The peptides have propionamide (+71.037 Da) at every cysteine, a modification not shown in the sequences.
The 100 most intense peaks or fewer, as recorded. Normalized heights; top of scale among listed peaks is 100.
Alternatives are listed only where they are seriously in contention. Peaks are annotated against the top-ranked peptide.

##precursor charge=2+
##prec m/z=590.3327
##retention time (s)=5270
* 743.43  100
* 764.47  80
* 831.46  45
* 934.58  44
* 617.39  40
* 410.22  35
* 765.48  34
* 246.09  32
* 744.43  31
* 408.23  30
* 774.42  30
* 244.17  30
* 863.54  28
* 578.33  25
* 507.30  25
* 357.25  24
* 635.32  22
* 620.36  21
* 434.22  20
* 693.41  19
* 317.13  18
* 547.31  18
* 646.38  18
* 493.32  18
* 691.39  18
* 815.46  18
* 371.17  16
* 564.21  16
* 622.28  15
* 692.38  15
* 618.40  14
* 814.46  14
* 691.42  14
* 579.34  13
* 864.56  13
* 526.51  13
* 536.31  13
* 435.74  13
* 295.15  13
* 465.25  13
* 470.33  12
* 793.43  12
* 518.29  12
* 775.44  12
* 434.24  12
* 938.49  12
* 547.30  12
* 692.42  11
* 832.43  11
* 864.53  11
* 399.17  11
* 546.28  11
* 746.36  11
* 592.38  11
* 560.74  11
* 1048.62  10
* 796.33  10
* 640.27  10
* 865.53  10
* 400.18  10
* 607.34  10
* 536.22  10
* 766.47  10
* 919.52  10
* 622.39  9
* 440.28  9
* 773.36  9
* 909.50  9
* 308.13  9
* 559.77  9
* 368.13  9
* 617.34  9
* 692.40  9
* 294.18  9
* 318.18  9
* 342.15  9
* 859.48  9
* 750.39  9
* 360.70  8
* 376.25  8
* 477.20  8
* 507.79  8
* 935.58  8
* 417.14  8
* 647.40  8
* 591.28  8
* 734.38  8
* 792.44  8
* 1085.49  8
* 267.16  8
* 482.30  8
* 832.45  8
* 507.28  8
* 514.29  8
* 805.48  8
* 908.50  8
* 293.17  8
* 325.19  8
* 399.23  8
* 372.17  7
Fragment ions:
m/z 244.17: y2+ +PK
m/z 357.25: y3+ +L
m/z 470.33: y4+ +L
m/z 617.39: y5+ +F
m/z 764.47: y6+ +F
m/z 863.54: y7+ +V
m/z 934.58: y8+ +A
m/z 1048.62: y9+ +N
m/z 246.09: b2+ +MN
m/z 317.13: b3+ +A
m/z 399.17: b4-NH3+
m/z 408.23: internal FFL
m/z 465.25: internal AVFF
m/z 765.48: y6+ M+1
m/z 935.58: y8+ M+1
ID: MNAVFFLLPK
Estimated confidence: high
Modifications: none | Monoisotopic mass: 1178.6522 Da | Error: -1.1 ppm | Bonds covered: 8 of 9 | Specificity: one end was not made by the enzyme

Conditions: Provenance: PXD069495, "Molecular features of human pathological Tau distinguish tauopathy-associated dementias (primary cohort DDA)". Origin (species): Homo sapiens. Sample details: material: cerebral cortex; clinical group: chronic traumatic encephalopathy; extract: sarkosyl-insoluble fraction. Protein digestion was performed with trypsin. Source instrument: timsTOF Pro.